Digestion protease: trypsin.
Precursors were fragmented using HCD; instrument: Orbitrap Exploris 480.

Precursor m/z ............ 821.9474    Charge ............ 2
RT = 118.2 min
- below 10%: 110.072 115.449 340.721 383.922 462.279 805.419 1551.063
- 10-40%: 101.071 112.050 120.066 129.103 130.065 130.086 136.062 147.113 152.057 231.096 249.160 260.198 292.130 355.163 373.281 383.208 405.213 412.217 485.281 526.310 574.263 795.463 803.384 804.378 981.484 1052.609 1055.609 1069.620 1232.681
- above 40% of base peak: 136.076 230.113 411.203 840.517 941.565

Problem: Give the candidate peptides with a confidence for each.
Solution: (pyro)-QWLYQTPEQILIK
How sure: 0.99

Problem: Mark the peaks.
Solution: 101.071 = Q immonium; 129.103 = y1-H2O; 130.086 = y1-NH3; 136.076 = Y immonium; 147.113 = y1; 230.113 = internal-QT; 260.198 = y2; 292.130 = internal-YQ; 355.163 = internal-PEQ; 373.281 = y3; 383.208 = a3; 405.213 = internal-LYQ; 411.203 = b3; 462.279 = y8-H2O 2+; 526.310 = y9-H2O 2+; 574.263 = b4; 803.384 = b6; 840.517 = y7; 941.565 = y8; 1052.609 = y9-NH3; 1069.620 = y9; 1232.681 = y10

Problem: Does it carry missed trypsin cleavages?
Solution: None.

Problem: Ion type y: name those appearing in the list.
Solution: y1, y2, y3, y7, y8, y9 and y10.